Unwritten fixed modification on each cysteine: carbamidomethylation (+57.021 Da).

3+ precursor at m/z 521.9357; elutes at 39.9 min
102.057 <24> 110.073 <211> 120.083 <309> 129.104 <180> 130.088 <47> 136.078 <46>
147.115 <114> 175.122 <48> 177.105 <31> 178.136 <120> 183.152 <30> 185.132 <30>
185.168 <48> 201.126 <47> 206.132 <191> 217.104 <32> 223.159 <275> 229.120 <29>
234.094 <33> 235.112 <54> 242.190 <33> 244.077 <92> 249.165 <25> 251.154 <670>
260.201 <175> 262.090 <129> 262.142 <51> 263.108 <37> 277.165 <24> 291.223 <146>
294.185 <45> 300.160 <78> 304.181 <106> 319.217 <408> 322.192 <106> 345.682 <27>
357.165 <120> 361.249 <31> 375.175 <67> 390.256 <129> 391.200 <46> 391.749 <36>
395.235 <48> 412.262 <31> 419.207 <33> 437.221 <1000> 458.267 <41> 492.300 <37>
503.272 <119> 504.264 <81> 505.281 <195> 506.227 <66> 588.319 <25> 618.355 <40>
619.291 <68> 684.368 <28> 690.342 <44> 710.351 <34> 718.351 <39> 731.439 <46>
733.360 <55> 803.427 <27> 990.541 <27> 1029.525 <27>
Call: KEVM(+15.99)DVLNIDSER (good, 90%)
Modifications: oxidation on M4
Molecular formula: C64H110N18O25S
Bond coverage: 6 of 12
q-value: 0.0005
From protein: Nitroreductase family protein (ydgI, A0A1D2KAH3)
Residues: 166-178
Taxon: Brochothrix thermosphacta
Fragment ions: imm(E) 102.057; y1+ 175.122; y3+ 391.200; y4+ 506.227; b5+ 619.291; b6+ 718.351; y6+ 733.360

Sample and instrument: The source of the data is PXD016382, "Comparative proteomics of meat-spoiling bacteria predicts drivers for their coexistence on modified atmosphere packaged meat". Experimental condition: material: bacterial cells; medium: meat simulation medium; time: exponential growth phase. Digested with trypsin. MS instrument: Q Exactive HF-X | fragmentation: HCD.